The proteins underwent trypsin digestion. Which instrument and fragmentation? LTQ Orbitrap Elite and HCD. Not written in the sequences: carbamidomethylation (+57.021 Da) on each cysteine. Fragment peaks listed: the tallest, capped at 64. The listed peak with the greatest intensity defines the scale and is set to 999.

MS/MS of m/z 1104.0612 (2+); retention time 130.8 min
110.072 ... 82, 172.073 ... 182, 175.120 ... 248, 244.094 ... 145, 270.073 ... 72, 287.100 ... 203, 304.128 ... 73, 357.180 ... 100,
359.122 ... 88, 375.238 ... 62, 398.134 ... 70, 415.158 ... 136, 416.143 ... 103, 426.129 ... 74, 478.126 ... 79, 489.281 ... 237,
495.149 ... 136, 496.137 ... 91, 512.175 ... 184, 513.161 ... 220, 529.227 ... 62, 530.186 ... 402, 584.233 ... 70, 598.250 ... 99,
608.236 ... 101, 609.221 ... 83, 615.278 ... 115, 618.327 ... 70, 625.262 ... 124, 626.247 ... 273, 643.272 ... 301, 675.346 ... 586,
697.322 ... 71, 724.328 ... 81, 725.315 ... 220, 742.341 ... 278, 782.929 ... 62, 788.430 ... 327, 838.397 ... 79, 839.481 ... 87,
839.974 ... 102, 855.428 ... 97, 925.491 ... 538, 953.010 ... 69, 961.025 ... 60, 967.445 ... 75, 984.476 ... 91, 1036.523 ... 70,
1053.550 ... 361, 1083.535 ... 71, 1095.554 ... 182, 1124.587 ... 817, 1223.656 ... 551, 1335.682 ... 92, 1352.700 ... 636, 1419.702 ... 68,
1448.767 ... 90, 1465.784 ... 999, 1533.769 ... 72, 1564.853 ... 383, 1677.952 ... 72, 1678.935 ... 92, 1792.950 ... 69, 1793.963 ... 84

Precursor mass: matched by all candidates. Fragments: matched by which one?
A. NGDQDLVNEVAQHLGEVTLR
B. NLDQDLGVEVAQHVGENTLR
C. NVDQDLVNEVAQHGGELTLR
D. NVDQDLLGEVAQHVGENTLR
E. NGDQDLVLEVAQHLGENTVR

Best fit: E
b and y ions with a match: 14 for A, 11 for B, 1 for C, 11 for D and 27 for E.

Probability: 99%
Fragment assignments:
mz,ion
110.072,immonium H
172.073,b2
175.120,y1
244.094,DQ internal
270.073,b3-NH3
287.100,b3
357.180,QDL internal
359.122,DQD internal
375.238,y3
398.134,b4-NH3
415.158,b4
416.143,GDQD internal
489.281,y4
512.175,b5-H2O
513.161,b5-NH3
530.186,b5
615.278,a6
618.327,y5
625.262,b6-H2O
626.247,b6-NH3
643.272,b6
675.346,y6
724.328,b7-H2O
725.315,b7-NH3
742.341,b7
782.929,y14++
788.430,y7
838.397,b8-NH3
839.481,y15++
855.428,b8
925.491,y8
961.025,y17++
967.445,b9-NH3
984.476,b9
1036.523,y9-NH3
1053.550,y9
1083.535,b10
1095.554,precursor-NH3++
1124.587,y10
1223.656,y11
1335.682,y12-NH3
1352.700,y12
1419.702,b13
1448.767,y13-NH3
1465.784,y13
1564.853,y14
1677.952,y15